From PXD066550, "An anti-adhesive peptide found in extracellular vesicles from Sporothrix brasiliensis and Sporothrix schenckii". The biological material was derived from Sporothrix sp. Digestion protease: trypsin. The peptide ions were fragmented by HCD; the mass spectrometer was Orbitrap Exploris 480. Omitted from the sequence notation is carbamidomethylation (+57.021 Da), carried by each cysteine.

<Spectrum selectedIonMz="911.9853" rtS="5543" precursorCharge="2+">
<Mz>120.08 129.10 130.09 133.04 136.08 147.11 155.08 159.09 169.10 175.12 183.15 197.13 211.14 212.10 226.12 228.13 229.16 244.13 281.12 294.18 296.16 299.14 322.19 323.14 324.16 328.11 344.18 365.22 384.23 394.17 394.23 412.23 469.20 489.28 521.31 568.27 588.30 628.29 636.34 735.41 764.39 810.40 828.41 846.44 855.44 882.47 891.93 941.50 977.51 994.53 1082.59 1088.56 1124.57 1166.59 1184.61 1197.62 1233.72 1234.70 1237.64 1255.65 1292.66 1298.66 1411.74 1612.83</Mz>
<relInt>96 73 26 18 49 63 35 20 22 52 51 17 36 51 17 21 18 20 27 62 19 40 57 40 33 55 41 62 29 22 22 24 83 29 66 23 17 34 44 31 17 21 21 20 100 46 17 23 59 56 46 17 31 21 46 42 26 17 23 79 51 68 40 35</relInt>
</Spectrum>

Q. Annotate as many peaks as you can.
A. 147.11 = y1+; 294.18 = y2+; 365.22 = y3+; 521.31 = y5+; 636.34 = y6+; 735.41 = y7+; 882.47 = y8+; 1082.59 = y10+; 1197.62 = y11+; 1298.66 = y12+; 1411.74 = y13+; 1612.83 = y16+; 855.44 = y17++; 211.14 = b2+; 828.41 = b9+; 941.50 = b10+; 1088.56 = b11+; 129.10 = y1-H2O+; 130.09 = y1-NH3+; 489.28 = y9-H2O++; 846.44 = y17-H2O++; 810.40 = b9-H2O+; 183.15 = a2+; 155.08 = int(PG); 212.10 = int(PGG); 228.13 = int(GVA); 299.14 = int(PGGS); 120.08 = Imm-F

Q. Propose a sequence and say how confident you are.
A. IPGGSLTDSLFVDGVAFK (secure)

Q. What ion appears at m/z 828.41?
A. That's b9+ at m/z 828.41, in other words the first 9 residues (IPGGSLTDS), charge 1+.

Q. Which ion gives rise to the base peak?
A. The ion at m/z 855.44 is y17++, corresponding to the last 17 residues (PGGSLTDSLFVDGVAFK), charge 2+.

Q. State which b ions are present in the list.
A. b2, b9, b10 and b11.

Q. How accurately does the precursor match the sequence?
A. A theoretical m/z of 911.9829 puts the error at +2.6 ppm.